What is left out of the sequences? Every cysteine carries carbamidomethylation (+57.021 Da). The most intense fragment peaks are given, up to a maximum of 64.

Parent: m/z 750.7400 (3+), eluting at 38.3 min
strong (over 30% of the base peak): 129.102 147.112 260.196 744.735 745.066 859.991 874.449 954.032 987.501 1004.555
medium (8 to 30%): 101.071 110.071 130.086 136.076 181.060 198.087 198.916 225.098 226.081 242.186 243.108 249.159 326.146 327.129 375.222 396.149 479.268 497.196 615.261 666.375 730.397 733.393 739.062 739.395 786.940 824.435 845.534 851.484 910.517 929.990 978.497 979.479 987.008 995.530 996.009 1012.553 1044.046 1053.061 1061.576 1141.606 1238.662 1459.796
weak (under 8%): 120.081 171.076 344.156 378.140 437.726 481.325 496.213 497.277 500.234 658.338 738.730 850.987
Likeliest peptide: QNTSTPVRKPGPLPSSLDDLK (0.99)
Chemical formula: C97H164N28O33
Monoisotopic mass: 2249.2016 Da
Error: -1.5 ppm
Matched intensity: 77%
Source protein: Myocardin-related transcription factor B (MRTFB, Q9ULH7)
Organism: Homo sapiens
Neutral mass: 2249.198 Da
Order not shown by the fragments: P6-K9, G11-L13, P14-S16, L17-D18
Peak labels: 101.07 a1, 129.10 y1-H2O, 130.09 y1-NH3, 147.11 y1, 225.10 b2-H2O, 226.08 b2-NH3, 242.19 y2-H2O, 243.11 b2, 260.20 y2, 326.15 b3-H2O, 327.13 b3-NH3, 344.16 b3, 375.22 y3, 437.73 y8^2+, 481.33 int. PVRK, 500.23 int. PSSLD, 615.26 int. PSSLDD, 744.74 prec-H2O^3+, 745.07 prec-NH3^3+, 824.44 b16^2+, 850.99 y16-H2O^2+, 851.48 y16-NH3^2+, 859.99 y16^2+, 874.45 y8, 910.52 y17^2+, 929.99 b18-NH3^2+, 954.03 y18^2+, 987.01 b19-H2O^2+, 987.50 b19-NH3^2+, 995.53 b9-NH3, 996.01 b19^2+, 1004.56 y19^2+, 1012.55 b9, 1044.05 b20-NH3^2+, 1053.06 y20-NH3^2+, 1061.58 y20^2+, 1141.61 y11, 1238.66 y12

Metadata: Sample source (organism): Homo sapiens. Experimental condition: strain: HEK293; material: cells; extract: total proteome; method: SILAC labelling; fraction: 04. For digestion, trypsin was used. The spectra were recorded with HCD fragmentation.